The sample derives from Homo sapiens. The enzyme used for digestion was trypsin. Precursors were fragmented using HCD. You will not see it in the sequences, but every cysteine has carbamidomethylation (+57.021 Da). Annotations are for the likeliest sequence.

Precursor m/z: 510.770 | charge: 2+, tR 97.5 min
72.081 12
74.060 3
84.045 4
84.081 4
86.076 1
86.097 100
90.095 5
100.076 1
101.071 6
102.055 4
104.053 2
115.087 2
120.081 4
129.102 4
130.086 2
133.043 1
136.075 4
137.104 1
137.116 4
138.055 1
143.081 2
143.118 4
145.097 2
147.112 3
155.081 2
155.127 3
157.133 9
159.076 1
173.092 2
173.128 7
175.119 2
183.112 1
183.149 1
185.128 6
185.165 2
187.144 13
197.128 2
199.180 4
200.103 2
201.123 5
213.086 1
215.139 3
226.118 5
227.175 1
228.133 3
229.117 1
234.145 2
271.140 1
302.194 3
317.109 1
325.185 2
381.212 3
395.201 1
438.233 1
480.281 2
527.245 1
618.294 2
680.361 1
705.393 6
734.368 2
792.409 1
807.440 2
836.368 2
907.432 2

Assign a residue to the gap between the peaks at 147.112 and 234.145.
Difference 87.033, in line with serine (S) (residue mass 87.032).

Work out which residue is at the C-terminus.
That is lysine (K).

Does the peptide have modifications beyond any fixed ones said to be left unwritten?
None.

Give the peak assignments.
147.11 (y1 +K); 234.15 (y2 +S); 381.21 (y3 +F); 480.28 (y4 +V); 705.39 (y6 +PQ); 201.12 (b2 +IS); 129.10 (y1-H2O); 130.09 (y1-NH3); 183.11 (b2-H2O); 173.13 (a2); 213.09 (internal DP); 226.12 (internal PQ); 228.13 (internal QV); 325.19 (internal PQV); 72.08 (immonium V); 84.05 (immonium Q-NH3); 84.08 (immonium K-NH3); 86.10 (immonium L/I); 101.07 (immonium Q); 120.08 (immonium F)

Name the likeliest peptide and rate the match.
ISDPQVFSK
Posterior probability: 99%
Also possible: none

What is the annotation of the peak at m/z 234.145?
The ion at m/z 234.145 is y2, corresponding to the last 2 residues (SK), charge 1+.

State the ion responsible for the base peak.
Peak m/z 86.097 -> immonium L/I: the immonium ion of leucine or isoleucine.

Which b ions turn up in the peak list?
b2.

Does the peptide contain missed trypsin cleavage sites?
It has none.